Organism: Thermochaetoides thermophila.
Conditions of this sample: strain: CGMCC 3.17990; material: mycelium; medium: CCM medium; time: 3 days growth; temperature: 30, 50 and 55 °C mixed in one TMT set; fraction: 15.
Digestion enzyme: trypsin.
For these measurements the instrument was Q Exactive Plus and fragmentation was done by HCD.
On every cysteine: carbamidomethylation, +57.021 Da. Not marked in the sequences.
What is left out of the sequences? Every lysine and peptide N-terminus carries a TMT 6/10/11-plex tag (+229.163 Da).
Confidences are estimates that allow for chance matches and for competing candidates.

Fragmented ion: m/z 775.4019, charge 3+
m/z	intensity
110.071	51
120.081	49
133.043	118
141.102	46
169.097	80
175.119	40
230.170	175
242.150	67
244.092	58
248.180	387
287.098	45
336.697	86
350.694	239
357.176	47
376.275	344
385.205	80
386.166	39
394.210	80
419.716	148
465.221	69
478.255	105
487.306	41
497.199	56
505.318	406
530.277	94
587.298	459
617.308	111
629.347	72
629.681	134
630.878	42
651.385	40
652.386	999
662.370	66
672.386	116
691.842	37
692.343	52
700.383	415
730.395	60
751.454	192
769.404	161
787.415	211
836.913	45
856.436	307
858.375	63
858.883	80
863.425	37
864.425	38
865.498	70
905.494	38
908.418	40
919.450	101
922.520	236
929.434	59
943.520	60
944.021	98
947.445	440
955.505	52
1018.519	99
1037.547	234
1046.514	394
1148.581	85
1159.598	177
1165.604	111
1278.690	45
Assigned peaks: 376.275 [y1], 505.318 [y2], 652.386 [y3], 751.454 [y4], 865.498 [y5], 922.520 [y6], 1037.547 [y7], 1165.604 [y8], 1278.690 [y9], 769.404 [y11(2+)], 530.277 [b4], 587.298 [b5], 700.383 [b6], 787.415 [b7], 947.445 [b8], 1046.514 [b9], 1159.598 [b10], 487.306 [y2-18], 905.494 [y6-17], 1148.581 [y8-17], 929.434 [b8-18], 672.386 [a6], 919.450 [a8], 1018.519 [a9], 242.150 [LQ internal], 244.092 [QD internal], 287.098 [DGN internal], 357.176 [LQD internal], 386.166 [DGNV internal], 120.081 [F immonium], 133.043 [C(cam) immonium], 230.170 [tag ion]
Top hit: EGGGGISCVLQDGNVFEK
Estimated probability: 0.99
Modified residues: only the fixed ones | Share of listed intensity explained: 68% | From protein: coproporphyrinogen oxidase (CTHT_0005000, G0RY10) | Organism: Chaetomium thermophilum | Precursor neutral mass: 2323.184 Da | Order taken from the database: E1-G4